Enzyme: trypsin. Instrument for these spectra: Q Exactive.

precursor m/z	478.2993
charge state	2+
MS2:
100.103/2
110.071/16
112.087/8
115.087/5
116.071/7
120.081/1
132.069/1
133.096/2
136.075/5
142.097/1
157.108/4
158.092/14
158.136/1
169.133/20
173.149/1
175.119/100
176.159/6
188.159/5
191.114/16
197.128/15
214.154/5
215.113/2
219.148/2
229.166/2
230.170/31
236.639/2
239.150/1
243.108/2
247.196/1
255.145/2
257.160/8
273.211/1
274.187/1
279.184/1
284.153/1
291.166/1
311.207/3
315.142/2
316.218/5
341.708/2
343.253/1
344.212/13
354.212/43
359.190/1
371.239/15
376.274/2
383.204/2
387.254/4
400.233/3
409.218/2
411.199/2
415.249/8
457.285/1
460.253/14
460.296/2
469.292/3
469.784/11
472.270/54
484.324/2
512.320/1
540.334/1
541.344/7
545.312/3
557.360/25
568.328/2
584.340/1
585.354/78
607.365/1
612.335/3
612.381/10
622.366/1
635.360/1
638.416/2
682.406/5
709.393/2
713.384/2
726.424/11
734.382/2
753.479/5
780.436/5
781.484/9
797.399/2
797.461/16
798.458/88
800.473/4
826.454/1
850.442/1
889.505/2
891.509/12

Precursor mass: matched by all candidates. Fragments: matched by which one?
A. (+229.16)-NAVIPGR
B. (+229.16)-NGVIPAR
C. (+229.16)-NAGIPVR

C fits best.

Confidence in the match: confident, 99%
Annotated peaks:
m/z 112.087: Imm-R-NH3
m/z 157.108: y1-H2O
m/z 158.092: y1-NH3
m/z 169.133: int(PV-CO)
m/z 175.119: y1
m/z 197.128: int(PV)
m/z 230.170: tag ion
m/z 257.160: y2-NH3
m/z 274.187: y2
m/z 316.218: a1
m/z 344.212: b1
m/z 354.212: y3-NH3
m/z 371.239: y3
m/z 387.254: a2
m/z 415.249: b2
m/z 469.292: prec-H2O++
m/z 469.784: prec-NH3++
m/z 472.270: b3
m/z 484.324: y4
m/z 541.344: y5
m/z 557.360: a4
m/z 568.328: b4-NH3
m/z 585.354: b4
m/z 612.381: y6
m/z 682.406: b5